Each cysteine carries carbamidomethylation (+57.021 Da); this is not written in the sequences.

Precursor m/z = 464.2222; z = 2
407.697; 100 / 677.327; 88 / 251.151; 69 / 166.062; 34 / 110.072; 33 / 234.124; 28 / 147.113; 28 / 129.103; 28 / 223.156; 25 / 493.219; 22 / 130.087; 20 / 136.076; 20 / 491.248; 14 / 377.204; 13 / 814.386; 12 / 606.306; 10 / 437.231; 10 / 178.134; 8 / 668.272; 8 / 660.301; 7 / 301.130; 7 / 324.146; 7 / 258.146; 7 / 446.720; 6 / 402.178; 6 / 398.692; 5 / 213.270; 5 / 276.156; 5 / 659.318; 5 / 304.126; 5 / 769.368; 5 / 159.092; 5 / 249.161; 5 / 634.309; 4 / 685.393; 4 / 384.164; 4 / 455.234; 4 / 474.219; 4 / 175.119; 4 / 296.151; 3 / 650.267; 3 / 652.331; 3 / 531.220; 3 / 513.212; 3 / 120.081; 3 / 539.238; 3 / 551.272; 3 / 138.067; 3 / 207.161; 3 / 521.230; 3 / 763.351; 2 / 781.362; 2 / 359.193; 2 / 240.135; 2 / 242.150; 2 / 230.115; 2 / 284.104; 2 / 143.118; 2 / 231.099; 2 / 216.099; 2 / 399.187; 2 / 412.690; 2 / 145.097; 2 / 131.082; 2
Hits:
* ASYIGTCR	good, 90%
Modified residues: only the fixed ones
Theoretical neutral mass: 926.4280 Da
Share of listed intensity explained: 9%
Bonds covered: 4 of 7
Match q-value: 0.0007
Precursor neutral mass: 926.430 Da
Residues the ladder does not order: A1-S2, G5-C7
Ion assignments:
407.697; 100 n/a / 677.327; 88 n/a / 251.151; 69 n/a / 166.062; 34 n/a / 110.072; 33 n/a / 234.124; 28 n/a / 147.113; 28 n/a / 129.103; 28 n/a / 223.156; 25 n/a / 493.219; 22 y4 / 130.087; 20 n/a / 136.076; 20 imm. Y / 491.248; 14 n/a / 377.204; 13 n/a / 814.386; 12 n/a / 606.306; 10 y5 / 437.231; 10 n/a / 178.134; 8 n/a / 668.272; 8 n/a / 660.301; 7 n/a / 301.130; 7 n/a / 324.146; 7 n/a / 258.146; 7 n/a / 446.720; 6 n/a / 402.178; 6 n/a / 398.692; 5 n/a / 213.270; 5 n/a / 276.156; 5 n/a / 659.318; 5 n/a / 304.126; 5 b3-H2O / 769.368; 5 y6 / 159.092; 5 n/a / 249.161; 5 n/a / 634.309; 4 n/a / 685.393; 4 n/a / 384.164; 4 n/a / 455.234; 4 n/a / 474.219; 4 n/a / 175.119; 4 y1 / 296.151; 3 n/a / 650.267; 3 n/a / 652.331; 3 n/a / 531.220; 3 n/a / 513.212; 3 n/a / 120.081; 3 n/a / 539.238; 3 n/a / 551.272; 3 n/a / 138.067; 3 n/a / 207.161; 3 n/a / 521.230; 3 n/a / 763.351; 2 n/a / 781.362; 2 n/a / 359.193; 2 n/a / 240.135; 2 n/a / 242.150; 2 n/a / 230.115; 2 n/a / 284.104; 2 n/a / 143.118; 2 n/a / 231.099; 2 n/a / 216.099; 2 n/a / 399.187; 2 n/a / 412.690; 2 n/a / 145.097; 2 n/a / 131.082; 2 a2

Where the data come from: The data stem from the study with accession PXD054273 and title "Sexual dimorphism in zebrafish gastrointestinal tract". The biological source of the sample is Danio rerio. Sample details: material: gastrointestinal tract. Digestion was done with trypsin. Acquired on Q Exactive HF with HCD.